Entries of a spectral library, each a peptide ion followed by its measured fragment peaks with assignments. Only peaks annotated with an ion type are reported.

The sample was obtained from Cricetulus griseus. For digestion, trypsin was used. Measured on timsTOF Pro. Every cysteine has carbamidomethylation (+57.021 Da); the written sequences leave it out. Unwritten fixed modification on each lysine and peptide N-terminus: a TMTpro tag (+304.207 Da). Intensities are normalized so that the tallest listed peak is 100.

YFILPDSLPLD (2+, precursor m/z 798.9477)
120.082 5 imm(F)
183.150 68 internal LP-CO
185.093 14 internal PD-CO
203.067 2 internal DS
211.144 10 internal LP
213.088 12 internal PD
247.129 7 y2+
282.109 7 internal PDS-H2O
300.117 7 internal PDS
344.181 24 y3+
413.204 3 internal LPDS
440.282 3 a1+
468.280 14 b1+
510.256 2 internal PDSLP
587.358 4 a2+
615.344 31 b2+
623.337 1 internal PDSLPL
700.435 9 a3+
728.427 59 b3+
756.373 2 y7+
813.513 5 a4+
841.512 100 b4+
1053.594 8 b6+
1122.614 8 b7-H2O+
1140.620 14 b7+
1235.697 3 b8-H2O+
1253.709 7 b8+
P(correct): 0.99

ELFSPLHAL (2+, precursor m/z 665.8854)
110.072 100 imm(H)
120.080 52 imm(F)
340.200 4 y3+
406.264 3 a1+
434.253 6 b1+
519.341 6 a2+
547.339 18 b2+
550.333 4 y5+
564.822 3 b7++
637.363 3 y6+
694.404 22 b3+
753.446 5 a4+
763.424 32 b4-H2O+
781.437 48 b4+
860.484 2 b5-H2O+
878.492 7 b5+
963.582 8 a6+
973.569 2 b6-H2O+
991.578 36 b6+
1199.674 6 b8+
P(correct): 0.99

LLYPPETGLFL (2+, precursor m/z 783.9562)
120.082 59 imm(F)
136.076 28 imm(Y)
167.117 2 internal PP-CO
195.112 10 internal PP
199.108 6 internal PE-CO
227.104 2 internal PE
279.170 4 y2+
324.155 3 internal PPE
385.172 1 internal PETG
390.306 1 a1+
418.297 8 b1+
482.225 5 internal PPETG
531.381 24 b2+
595.307 3 internal PPETGL
666.449 7 a3+
694.444 100 b3+
791.492 4 b4+
873.466 5 y8+
1017.596 7 b6+
1147.663 2 a8+
1157.644 4 b8-H2O+
1175.661 6 b8+
P(correct): 0.99

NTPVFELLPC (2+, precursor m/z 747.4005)
120.082 100 imm(F)
179.050 47 y1+
276.102 22 y2+
520.304 33 b2+
617.356 5 b3+
688.427 15 a4+
716.425 94 b4+
863.496 27 b5+
964.539 9 a6+
992.535 67 b6+
1077.627 4 a7+
1105.613 23 b7+
1218.706 6 b8+
P(correct): 0.99